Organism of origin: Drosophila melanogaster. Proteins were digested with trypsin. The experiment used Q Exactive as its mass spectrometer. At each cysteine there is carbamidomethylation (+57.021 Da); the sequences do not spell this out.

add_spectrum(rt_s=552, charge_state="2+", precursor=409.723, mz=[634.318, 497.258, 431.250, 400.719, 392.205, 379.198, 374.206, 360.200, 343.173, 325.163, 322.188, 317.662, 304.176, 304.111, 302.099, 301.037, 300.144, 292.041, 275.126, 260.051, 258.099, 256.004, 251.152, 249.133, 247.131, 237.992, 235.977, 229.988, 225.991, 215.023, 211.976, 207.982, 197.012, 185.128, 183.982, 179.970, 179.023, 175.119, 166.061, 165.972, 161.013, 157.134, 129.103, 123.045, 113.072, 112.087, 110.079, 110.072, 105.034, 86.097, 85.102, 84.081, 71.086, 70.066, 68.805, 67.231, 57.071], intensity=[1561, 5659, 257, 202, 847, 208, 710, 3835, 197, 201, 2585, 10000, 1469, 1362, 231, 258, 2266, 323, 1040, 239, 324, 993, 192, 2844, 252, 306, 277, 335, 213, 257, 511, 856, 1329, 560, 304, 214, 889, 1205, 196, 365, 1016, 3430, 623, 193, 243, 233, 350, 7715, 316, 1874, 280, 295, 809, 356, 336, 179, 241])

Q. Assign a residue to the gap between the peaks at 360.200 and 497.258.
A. A gap of 137.058 fits histidine (H), residue mass 137.059.

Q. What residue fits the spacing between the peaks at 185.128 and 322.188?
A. A residue mass of 137.059, that of histidine (H), matches the observed gap of 137.060.

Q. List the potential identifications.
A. AIHHGQR (prob. 99%)

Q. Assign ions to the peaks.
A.
317.662	y5^2
110.072	immonium H
497.258	y4
360.200	y3
157.134	a2
249.133	y4^2
322.188	b3
86.097	immonium L/I
634.318	y5
304.176	b3-H2O
175.119	y1
275.126	int HH
374.206	y6^2
185.128	b2
247.131	int HH-CO
112.087	immonium R-NH3
400.719	precursor-H2O^2
343.173	y3-NH3
251.152	int IH